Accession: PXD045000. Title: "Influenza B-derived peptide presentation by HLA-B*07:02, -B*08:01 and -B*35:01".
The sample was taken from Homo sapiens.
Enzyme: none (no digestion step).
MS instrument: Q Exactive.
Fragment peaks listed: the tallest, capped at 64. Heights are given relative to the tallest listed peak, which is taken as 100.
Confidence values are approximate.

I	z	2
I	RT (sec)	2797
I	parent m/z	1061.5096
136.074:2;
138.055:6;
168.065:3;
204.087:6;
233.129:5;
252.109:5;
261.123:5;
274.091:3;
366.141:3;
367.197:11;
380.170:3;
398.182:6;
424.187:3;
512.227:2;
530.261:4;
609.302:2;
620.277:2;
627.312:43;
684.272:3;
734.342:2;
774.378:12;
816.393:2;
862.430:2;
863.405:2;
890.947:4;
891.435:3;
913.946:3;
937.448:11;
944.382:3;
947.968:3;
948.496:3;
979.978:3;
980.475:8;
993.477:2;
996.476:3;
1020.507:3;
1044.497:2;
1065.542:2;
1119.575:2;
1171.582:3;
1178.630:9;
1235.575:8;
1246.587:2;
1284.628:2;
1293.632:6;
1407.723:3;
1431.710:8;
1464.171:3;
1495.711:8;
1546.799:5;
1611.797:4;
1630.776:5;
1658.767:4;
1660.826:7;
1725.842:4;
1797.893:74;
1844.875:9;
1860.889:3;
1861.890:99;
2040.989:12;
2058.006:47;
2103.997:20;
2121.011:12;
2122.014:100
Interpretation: YPHNGM[+15.9949]IDLKYFPYYGK
Confidence: very strong
Modifications: oxidation on M6
Matched intensity: 68%
Backbone bonds with an ion: 12 of 16
Observed mass: 2121.005 Da
Residues whose order the peaks leave open: G5-I7, Y15-K17
Assigned peaks:
136.074  Imm-Y
233.129  a_2
261.123  b_2
367.197  y_3
380.170  b_3-18
398.182  b_3
424.187  internal-PYY
512.227  b_4
530.261  y_4
627.312  y_5
774.378  y_6
937.448  y_7
944.382  b_8
979.978  y_16^2+
993.477  b_9-64
1065.542  y_8
1178.630  y_9
1284.628  b_11-64
1293.632  y_10
1431.710  b_12-64
1495.711  b_12
1546.799  y_13-64
1660.826  y_14-64
1797.893  y_15-64
1844.875  y_15-17
1861.890  y_15
2122.014  p